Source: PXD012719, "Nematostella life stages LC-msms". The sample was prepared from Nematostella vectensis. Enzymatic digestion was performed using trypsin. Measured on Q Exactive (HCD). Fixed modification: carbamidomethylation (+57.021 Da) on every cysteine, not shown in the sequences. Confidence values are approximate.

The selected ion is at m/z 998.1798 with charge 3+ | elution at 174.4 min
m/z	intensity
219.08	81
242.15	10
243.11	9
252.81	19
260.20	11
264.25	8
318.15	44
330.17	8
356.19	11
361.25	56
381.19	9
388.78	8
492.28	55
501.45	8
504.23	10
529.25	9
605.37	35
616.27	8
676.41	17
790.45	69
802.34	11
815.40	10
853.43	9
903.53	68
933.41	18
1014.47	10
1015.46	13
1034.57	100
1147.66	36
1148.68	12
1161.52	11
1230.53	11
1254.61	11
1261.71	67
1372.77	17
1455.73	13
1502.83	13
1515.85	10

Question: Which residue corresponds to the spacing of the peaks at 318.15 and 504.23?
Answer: The gap amounts to 186.08; the matching residue is tryptophan (W) at residue mass 186.08.

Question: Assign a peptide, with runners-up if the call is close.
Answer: SMVWNSDLVESLELQNLMLNALMTIK 0.99

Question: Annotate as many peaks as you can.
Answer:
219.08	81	b(2)+
242.15	10	internal LQ
243.11	9	internal QN
252.81	19	unknown
260.20	11	y(2)+
264.25	8	unknown
318.15	44	b(3)+
330.17	8	internal ESL
356.19	11	internal LQN
361.25	56	y(3)+
381.19	9	unknown
388.78	8	unknown
492.28	55	y(4)+
501.45	8	unknown
504.23	10	b(4)+
529.25	9	unknown
605.37	35	y(5)+
616.27	8	unknown
676.41	17	y(6)+
790.45	69	y(7)+
802.34	11	unknown
815.40	10	unknown
853.43	9	unknown
903.53	68	y(8)+
933.41	18	b(8)+
1014.47	10	b(9)-H2O+
1015.46	13	b(9)-NH3+
1034.57	100	y(9)+
1147.66	36	y(10)+
1148.68	12	unknown
1161.52	11	b(10)+
1230.53	11	b(11)-H2O+
1254.61	11	unknown
1261.71	67	y(11)+
1372.77	17	unknown
1455.73	13	unknown
1502.83	13	y(13)+
1515.85	10	unknown